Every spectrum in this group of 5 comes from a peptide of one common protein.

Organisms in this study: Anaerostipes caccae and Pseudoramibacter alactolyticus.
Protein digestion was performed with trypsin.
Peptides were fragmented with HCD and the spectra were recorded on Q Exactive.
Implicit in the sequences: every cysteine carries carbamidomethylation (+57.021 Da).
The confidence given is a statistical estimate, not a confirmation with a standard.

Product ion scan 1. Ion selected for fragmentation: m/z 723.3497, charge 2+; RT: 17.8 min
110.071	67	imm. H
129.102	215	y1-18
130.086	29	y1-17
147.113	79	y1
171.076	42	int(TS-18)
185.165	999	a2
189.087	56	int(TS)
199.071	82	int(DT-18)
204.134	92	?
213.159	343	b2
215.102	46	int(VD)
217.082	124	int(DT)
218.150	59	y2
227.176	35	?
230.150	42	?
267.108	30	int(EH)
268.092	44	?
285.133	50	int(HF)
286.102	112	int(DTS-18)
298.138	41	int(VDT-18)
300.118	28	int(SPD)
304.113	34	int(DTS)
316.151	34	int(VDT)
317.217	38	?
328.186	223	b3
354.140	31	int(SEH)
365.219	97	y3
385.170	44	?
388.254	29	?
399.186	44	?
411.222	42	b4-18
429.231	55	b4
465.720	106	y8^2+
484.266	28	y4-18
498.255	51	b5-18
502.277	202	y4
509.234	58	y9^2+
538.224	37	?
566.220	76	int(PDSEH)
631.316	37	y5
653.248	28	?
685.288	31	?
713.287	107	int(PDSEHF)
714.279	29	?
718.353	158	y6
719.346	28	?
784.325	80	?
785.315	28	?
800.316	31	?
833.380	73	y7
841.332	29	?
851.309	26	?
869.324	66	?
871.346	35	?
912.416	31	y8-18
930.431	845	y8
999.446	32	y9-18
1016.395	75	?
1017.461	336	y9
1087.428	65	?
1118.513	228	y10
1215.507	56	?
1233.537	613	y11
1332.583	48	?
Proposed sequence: LVDTSPDSEHFAK (99%)

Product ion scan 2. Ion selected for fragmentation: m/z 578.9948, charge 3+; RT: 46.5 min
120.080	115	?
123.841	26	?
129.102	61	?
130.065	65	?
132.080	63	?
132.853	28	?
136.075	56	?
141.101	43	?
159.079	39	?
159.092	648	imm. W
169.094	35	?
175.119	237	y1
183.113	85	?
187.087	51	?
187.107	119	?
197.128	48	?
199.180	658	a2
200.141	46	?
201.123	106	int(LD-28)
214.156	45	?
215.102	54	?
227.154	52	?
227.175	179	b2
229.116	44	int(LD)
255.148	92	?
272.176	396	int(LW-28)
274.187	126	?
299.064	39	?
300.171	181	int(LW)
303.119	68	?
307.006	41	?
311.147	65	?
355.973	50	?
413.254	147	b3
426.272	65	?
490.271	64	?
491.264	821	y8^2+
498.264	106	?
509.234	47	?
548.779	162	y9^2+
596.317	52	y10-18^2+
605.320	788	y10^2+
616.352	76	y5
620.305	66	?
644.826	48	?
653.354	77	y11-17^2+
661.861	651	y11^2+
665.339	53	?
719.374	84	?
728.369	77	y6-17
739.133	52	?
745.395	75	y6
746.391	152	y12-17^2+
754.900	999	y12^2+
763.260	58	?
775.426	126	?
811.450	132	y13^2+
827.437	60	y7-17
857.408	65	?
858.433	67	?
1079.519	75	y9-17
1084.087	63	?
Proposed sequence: LLWILDHVEGVRER (99%)

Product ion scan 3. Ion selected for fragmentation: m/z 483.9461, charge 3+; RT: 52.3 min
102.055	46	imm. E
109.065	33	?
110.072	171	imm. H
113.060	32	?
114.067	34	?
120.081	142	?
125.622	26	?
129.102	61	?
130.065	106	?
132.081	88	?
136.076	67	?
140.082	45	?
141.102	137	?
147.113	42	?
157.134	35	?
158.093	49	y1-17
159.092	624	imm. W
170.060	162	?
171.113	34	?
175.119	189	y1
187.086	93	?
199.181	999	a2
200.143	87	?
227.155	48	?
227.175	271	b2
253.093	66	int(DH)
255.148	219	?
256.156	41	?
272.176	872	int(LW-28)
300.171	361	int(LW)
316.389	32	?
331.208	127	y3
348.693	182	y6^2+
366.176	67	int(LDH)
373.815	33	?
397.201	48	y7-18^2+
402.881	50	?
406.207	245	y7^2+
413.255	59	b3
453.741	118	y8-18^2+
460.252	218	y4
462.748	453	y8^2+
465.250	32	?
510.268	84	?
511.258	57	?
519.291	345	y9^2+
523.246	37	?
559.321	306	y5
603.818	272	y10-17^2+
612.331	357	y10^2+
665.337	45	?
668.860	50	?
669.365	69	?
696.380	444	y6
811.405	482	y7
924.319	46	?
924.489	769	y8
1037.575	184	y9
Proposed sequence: LLWILDHVEGVR (99%)

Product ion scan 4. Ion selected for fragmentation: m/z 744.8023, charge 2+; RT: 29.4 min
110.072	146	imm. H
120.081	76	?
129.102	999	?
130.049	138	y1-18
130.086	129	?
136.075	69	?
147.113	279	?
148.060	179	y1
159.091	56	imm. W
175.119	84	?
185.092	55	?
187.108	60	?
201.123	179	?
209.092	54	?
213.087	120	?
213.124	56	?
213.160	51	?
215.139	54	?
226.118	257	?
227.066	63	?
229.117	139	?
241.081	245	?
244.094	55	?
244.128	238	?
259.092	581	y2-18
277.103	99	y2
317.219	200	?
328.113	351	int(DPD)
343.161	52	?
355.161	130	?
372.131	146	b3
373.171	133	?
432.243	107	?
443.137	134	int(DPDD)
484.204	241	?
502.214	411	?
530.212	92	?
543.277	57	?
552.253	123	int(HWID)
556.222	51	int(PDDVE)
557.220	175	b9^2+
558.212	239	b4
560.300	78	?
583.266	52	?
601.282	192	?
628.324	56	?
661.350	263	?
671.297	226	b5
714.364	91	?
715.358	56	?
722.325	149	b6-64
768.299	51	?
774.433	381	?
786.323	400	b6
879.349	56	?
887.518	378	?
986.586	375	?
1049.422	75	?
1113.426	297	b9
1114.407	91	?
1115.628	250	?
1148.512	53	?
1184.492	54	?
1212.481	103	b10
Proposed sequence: SM(ox)HWIDPDDVEE (99%)

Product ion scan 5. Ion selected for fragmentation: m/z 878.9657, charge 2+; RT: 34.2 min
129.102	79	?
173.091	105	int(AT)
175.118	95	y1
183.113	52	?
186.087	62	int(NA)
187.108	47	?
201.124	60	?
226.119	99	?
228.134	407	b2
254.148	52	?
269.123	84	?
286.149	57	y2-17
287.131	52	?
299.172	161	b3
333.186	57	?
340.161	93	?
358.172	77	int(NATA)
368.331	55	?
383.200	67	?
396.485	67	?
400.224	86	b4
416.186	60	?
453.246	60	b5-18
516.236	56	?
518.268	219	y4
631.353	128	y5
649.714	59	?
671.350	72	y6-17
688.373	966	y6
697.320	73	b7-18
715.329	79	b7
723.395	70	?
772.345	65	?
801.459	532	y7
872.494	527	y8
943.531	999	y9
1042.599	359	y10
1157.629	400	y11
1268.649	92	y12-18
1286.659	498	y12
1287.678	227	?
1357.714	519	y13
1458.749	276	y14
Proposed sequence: INATAEDVAAIGITNQR (99%)

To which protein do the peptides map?
Glycerol kinase (glpK, E6MJW5, Pseudoramibacter alactolyticus).

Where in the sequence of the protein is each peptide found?
INATAEDVAAIGITNQR (66-82), LLWILDHVEGVR (141-152), LLWILDHVEGVRER (141-154), LVDTSPDSEHFAK (320-332), SMHWIDPDDVEE (491-502).

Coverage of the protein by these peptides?
56 of 502 residues, which is 11%.